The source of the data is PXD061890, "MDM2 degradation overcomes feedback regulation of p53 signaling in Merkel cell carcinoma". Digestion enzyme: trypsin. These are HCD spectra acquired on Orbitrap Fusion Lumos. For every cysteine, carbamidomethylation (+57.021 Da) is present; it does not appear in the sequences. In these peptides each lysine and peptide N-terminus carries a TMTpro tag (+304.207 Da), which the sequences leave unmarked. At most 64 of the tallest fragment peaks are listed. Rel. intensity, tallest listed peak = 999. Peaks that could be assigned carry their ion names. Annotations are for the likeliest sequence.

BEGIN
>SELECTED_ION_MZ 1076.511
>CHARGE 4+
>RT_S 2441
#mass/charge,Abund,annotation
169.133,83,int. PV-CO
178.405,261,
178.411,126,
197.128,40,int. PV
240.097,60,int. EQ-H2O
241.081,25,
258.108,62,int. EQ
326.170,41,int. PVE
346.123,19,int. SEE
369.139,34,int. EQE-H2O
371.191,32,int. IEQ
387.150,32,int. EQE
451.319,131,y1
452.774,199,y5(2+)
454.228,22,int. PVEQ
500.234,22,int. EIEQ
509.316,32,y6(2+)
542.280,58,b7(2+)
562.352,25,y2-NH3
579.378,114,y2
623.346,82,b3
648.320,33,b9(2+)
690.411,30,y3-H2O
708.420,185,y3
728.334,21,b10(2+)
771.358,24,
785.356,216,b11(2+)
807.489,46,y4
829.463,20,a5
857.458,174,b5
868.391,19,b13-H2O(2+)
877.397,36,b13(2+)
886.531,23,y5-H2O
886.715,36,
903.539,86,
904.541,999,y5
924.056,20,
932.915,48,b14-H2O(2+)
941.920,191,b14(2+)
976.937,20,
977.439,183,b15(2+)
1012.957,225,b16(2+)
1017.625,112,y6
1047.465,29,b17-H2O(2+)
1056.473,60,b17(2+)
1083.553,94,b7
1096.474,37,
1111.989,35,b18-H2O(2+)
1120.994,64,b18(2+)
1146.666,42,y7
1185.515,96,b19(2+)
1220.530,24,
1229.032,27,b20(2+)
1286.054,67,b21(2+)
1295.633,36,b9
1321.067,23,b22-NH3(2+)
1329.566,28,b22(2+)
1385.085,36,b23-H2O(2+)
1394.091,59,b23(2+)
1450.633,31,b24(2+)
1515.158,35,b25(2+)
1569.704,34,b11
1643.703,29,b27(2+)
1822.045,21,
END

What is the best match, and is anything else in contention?
NGFPHPEPDCNPSEAASEESNSEIEQEIPVEQK - very high, 99%

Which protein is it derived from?
Nucleolar RNA helicase 2 (DDX21, Q9NR30), residues 152 to 184.

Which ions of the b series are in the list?
b3, b5, b7, b9, b10, b11, b13, b14, b15, b16, b17, b18, b19, b20, b21, b22, b23, b24, b25 and b27.

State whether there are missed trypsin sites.
No missed sites.

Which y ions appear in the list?
y1, y2, y3, y4, y5, y6 and y7.